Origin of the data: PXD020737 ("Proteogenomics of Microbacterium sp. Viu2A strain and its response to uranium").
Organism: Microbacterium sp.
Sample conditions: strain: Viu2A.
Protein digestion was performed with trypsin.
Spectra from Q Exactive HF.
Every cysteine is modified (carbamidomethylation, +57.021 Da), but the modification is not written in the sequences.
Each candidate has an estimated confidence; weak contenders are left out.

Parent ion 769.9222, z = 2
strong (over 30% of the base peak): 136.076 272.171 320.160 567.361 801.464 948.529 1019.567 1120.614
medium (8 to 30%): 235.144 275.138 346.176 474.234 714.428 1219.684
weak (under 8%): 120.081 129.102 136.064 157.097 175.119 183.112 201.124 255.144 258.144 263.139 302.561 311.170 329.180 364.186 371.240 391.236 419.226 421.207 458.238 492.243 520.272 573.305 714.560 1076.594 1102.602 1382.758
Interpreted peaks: y1 +R = 175.119, y2 +P = 272.171, y3 +V = 371.240, y5 +PV = 567.361, y6 +F = 714.428, y7 +S = 801.464, y8 +F = 948.529, y9 +A = 1019.567, y10 +T = 1120.614, y11 +V = 1219.684, y12 +Y = 1382.758, b2 +GV = 157.097, b3 +Y = 320.160, b4 +V = 419.226, b5 +T = 520.272, y2-NH3 = 255.144, y10-H2O = 1102.602, b6-H2O = 573.305, a2 = 129.102, a4 = 391.236, internal-VT-H2O = 183.112, internal-VT = 201.124, internal-VY-CO = 235.144, internal-VY = 263.139, internal-YVT-H2O = 346.176, internal-YVT = 364.186, imm. F = 120.081, imm. Y = 136.076
Matches: {"GVYVTAFSFPVVPR": 0.99}
Calculated mass: 1537.8293 Da
Error: +0.4 ppm
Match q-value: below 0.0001